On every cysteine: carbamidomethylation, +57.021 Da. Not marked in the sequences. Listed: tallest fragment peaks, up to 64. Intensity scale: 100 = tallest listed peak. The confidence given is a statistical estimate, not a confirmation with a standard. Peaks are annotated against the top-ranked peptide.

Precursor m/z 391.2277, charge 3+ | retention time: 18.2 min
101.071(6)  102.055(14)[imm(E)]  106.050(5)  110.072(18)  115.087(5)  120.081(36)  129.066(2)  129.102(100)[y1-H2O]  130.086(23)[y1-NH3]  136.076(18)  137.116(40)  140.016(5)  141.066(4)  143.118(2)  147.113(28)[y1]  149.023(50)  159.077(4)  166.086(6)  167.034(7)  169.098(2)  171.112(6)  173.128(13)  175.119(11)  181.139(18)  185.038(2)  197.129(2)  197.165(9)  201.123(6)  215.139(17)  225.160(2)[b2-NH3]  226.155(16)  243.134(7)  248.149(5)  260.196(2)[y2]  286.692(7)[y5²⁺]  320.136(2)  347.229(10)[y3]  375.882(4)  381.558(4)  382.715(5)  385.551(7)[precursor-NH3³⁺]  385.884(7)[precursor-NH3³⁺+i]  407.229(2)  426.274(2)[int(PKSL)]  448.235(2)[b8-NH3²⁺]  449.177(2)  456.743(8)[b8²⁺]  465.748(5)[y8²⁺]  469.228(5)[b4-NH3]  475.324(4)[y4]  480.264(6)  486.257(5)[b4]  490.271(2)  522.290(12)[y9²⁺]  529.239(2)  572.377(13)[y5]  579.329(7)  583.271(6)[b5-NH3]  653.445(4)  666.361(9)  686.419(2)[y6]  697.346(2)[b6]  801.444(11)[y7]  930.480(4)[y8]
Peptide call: KLEDNPKSLK (confidence 0.99)
Mods: none
Formula: C51H90N14O17
Backbone bonds with an ion: 9 of 9
From protein: Elongation factor 1-alpha 2 (EEF1A2, Q05639)
Residues: 386-395

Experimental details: Biological source: Homo sapiens. Sample conditions: strain: MCF-7; material: cell lysate; method: SILAC, Q Exactive; silac pair: MCF-7 vs MCF-7 control. Digestion protease: trypsin. These are HCD spectra.